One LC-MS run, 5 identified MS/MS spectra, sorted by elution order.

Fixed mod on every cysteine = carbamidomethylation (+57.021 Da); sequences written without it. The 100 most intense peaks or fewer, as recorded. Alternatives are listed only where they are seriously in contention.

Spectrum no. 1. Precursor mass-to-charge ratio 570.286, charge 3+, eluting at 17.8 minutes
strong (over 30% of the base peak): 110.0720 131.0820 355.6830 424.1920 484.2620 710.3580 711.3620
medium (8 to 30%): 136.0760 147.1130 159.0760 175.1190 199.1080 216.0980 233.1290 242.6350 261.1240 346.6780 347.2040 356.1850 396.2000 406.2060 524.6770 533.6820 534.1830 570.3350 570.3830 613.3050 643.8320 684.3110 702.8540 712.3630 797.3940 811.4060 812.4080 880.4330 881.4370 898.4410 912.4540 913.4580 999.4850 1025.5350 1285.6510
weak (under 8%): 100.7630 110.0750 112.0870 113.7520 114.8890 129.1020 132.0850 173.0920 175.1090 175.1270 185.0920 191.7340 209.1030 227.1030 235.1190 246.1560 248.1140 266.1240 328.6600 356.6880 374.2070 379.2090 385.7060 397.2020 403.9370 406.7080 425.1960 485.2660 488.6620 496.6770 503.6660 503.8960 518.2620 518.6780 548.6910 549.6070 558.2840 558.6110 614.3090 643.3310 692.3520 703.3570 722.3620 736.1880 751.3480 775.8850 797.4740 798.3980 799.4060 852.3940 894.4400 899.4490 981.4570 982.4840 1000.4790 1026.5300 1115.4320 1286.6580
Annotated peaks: 175.1190: y1 +R | 246.1560: y2 +A | 347.2040: y3 +T | 484.2620: y4 +H | 242.6350: y4++ | 613.3050: y5 +E | 710.3580: y6 +P | 355.6830: y6++ | 811.4060: y7 +T | 406.2060: y7++ | 912.4540: y8 +T | 1025.5350: y9 +L | 1285.6510: y11 +PY | 643.3310: y11++ | 775.8850: y14++ +GAH | 159.0760: b2 +SA | 216.0980: b3 +G | 424.1920: b5 +AH | 261.1240: b6++ +P | 684.3110: b7 +Y | 797.3940: b8 +L | 898.4410: b9 +T | 999.4850: b10 +T | 692.3520: y6-H2O | 346.6780: y6-H2O++ | 894.4400: y8-H2O | 702.8540: y12-H2O++ | 880.4330: b9-H2O | 131.0820: a2 | 396.2000: a5 | 173.0920: int TA | 199.1080: int TP | 209.1030: int AH | 227.1030: int PE | 235.1190: int HP | 266.1240: int GAH | 374.2070: int PYL | 110.0720: imm. H | 112.0870: imm. R-NH3 | 136.0760: imm. Y | 132.0850: a2 13C | 356.1850: y6++ 13C | 356.6880: y6++ 13C2 | 397.2020: a5 13C | 406.7080: y7++ 13C | 425.1960: b5 13C | 485.2660: y4 13C | 614.3090: y5 13C | 643.8320: y11++ 13C | 703.3570: y12-H2O++ 13C | 711.3620: y6 13C | 712.3630: y6 13C2 | 798.3980: b8 13C | 799.4060: b8 13C2 | 812.4080: y7 13C | 881.4370: b9-H2O 13C | 899.4490: b9 13C | 913.4580: y8 13C | 1026.5300: y9 13C | 1286.6580: y11 13C
Best match: SAGAHPYLTTPEHTAR
Conf.: 99%

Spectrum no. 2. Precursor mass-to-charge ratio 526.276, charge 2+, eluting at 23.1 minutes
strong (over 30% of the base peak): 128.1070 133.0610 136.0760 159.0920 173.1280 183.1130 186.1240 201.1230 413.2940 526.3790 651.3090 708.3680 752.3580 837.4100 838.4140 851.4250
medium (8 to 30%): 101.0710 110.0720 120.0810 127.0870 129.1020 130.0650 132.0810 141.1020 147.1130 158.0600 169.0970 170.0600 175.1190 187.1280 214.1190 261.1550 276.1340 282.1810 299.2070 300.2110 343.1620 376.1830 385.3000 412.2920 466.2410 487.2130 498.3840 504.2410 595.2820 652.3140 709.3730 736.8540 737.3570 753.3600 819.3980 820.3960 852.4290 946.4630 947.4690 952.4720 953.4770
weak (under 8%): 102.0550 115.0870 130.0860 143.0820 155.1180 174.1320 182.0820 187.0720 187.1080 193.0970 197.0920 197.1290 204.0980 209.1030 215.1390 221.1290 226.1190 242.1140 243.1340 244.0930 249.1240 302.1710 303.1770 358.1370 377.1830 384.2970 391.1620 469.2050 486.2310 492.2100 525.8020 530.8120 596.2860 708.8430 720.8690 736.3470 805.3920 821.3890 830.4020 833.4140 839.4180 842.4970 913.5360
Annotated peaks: 147.1130: y1 +K | 261.1550: y2 +N | 376.1830: y3 +D | 504.2410: y4 +Q | 651.3090: y5 +F | 752.3580: y6 +T | 851.4250: y7 +V | 952.4720: y8 +T | 201.1230: b2 +VT | 129.1020: y1-H2O | 130.0860: y1-NH3 | 486.2310: y4-H2O | 487.2130: y4-NH3 | 833.4140: y7-H2O | 183.1130: b2-H2O | 282.1810: b3-H2O | 173.1280: a2 | 302.1710: int TVT | 358.1370: int QDN | 377.1830: int TFQ | 391.1620: int FQD | 492.2100: int TFQD | 101.0710: imm. Q | 120.0810: imm. F | 174.1320: a2 13C | 652.3140: y5 13C | 753.3600: y6 13C | 852.4290: y7 13C | 953.4770: y8 13C
Best match: VTVTFQDNK
Conf.: 99%

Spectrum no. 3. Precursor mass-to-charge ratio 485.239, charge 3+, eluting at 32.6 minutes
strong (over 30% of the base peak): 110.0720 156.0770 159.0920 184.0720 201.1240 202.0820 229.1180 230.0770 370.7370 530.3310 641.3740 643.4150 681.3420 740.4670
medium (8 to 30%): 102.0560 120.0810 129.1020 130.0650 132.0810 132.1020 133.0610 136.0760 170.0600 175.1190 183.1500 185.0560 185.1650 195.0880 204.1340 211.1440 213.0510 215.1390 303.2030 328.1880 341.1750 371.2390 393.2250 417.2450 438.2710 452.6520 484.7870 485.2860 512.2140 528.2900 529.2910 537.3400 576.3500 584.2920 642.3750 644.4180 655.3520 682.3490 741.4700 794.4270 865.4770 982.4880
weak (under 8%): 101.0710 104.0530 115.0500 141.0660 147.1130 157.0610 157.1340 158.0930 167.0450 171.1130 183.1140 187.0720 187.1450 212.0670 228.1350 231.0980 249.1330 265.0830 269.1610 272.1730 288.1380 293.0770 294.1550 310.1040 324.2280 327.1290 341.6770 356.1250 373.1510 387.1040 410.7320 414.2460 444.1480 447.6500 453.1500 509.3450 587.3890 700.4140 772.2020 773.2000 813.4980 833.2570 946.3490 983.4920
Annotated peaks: 175.1190: y1 +R | 249.1330: y4++ +HNA | 584.2920: y5 +S | 681.3420: y6 +P | 341.1750: y6++ | 794.4270: y7 +L | 982.4880: y9 +GM | 373.1510: b3 +WGE | 158.0930: y1-NH3 | 102.0560: imm. E | 104.0530: imm. M | 110.0720: imm. H | 159.0920: imm. W | 341.6770: y6++ 13C | 682.3490: y6 13C | 983.4920: y9 13C
Best match: WGEVGMLPSHNAR
Conf.: 90%
Probable second peptide in the scan: NDPLLNVGK, 2+, precursor 485.27. Ions: 147.1130: y1 | 204.1340: y2 | 230.0770: b2 | 303.2030: y3 | 327.1290: b3 | 417.2450: y4 | 530.3310: y5 | 643.4150: y6 | 740.4670: y7

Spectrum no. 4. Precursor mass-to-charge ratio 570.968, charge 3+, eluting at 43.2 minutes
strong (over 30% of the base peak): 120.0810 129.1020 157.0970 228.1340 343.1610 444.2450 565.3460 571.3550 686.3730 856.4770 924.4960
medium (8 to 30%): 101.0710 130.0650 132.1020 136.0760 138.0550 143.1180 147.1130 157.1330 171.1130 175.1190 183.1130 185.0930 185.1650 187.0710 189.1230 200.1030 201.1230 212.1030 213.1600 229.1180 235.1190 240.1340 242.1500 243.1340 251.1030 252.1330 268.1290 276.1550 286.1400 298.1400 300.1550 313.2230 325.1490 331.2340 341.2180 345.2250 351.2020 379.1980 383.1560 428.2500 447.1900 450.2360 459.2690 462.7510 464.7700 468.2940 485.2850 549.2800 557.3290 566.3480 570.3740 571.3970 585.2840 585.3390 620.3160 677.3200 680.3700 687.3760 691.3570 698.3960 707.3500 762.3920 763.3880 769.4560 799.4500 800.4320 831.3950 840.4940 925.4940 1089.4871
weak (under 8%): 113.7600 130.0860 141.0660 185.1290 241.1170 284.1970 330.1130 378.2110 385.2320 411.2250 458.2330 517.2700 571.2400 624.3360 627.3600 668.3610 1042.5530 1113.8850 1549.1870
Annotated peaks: 147.1130: y1 +K | 331.2340: y3 +LA | 468.2940: y4 +H | 565.3460: y5 +P | 680.3700: y6 +D | 924.4960: y8 +PF | 462.7510: y8++ | 157.0970: b2 +VG | 228.1340: b3 +A | 341.2180: b4 +I | 130.0860: y1-NH3 | 201.1230: y2-NH3 | 313.2230: y3-H2O | 129.1020: a2 | 242.1500: int GAI | 284.1970: int AIV | 300.1550: int VEA | 447.1900: int VEAM[Oxidation] | 707.3500: int PFDPHL | 120.0810: imm. F | 566.3480: y5 13C | 925.4940: y8 13C
Best match: VGAIVEAM[Oxidation]PFDPHLAK
Conf.: 99%

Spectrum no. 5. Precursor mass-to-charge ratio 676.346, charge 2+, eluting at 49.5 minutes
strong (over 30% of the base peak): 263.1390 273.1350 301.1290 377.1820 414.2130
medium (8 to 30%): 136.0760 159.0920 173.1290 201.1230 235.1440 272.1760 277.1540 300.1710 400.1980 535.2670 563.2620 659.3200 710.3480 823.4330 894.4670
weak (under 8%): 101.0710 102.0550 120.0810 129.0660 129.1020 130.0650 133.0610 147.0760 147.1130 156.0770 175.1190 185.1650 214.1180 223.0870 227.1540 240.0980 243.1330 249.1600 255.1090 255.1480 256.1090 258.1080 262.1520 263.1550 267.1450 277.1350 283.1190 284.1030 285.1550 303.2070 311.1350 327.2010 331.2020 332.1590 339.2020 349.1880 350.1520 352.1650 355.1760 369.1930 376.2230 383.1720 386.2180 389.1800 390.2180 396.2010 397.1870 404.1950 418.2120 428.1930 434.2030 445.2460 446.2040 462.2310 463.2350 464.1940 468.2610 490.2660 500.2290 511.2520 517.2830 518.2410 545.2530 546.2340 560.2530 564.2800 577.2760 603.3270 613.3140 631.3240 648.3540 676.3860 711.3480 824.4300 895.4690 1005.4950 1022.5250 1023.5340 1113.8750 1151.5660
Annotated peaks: 175.1190: y1 +R | 262.1520: y2 +S | 462.2310: y4 +AE | 710.3480: y6 +FT | 823.4330: y7 +L | 894.4670: y8 +A | 1022.5250: y9 +Q | 1151.5660: y10 +E | 201.1230: b2 +SL | 1005.4950: y9-NH3 | 511.2520: b5-H2O | 173.1290: a2 | 101.0710: imm. Q | 102.0550: imm. E | 120.0810: imm. F | 711.3480: y6 13C | 824.4300: y7 13C | 895.4690: y8 13C | 1023.5340: y9 13C
Best match: SLEQALFTAESR
Conf.: 90%

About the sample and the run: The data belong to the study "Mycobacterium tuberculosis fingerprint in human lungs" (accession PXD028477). Species listed for the study: Homo sapiens and Mycobacterium tuberculosis H37Rv. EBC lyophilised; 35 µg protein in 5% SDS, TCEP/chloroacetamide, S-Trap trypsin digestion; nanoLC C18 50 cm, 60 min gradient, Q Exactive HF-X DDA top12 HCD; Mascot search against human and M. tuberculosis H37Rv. Experimental condition: material: exhaled breath condensate; extract: total protein, trypsin digest. For digestion, trypsin was used. Instrument: Q Exactive HF-X.